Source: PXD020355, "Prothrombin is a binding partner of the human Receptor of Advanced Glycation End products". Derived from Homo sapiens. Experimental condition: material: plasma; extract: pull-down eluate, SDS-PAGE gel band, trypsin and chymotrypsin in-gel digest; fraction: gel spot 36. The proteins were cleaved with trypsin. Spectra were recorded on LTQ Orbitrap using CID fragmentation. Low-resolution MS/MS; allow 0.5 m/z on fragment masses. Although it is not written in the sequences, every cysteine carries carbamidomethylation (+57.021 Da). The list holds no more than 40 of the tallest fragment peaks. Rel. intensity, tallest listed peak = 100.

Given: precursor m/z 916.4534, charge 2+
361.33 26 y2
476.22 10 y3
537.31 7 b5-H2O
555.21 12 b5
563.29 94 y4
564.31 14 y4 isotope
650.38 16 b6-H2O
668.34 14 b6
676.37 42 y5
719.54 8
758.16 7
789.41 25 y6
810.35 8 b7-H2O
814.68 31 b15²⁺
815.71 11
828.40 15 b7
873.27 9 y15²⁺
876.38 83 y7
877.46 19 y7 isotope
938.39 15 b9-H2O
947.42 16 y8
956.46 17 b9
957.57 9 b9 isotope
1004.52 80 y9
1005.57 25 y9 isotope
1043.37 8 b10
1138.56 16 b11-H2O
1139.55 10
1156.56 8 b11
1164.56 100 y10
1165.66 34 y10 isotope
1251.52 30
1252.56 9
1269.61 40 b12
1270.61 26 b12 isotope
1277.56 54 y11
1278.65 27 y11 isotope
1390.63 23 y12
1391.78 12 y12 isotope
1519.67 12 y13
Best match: SPQELLCGASLISDRW
Match confidence: 99%
Also possible: none
Modifications: only the fixed ones; Formula: C79H126N22O26S; Precursor mass error: -0.6 ppm; Bond coverage: 14 of 15; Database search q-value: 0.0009; Neutral mass: 1830.892 Da; Peptide ends: one end was not made by the enzyme; Stretches of unproven order: P2-Q3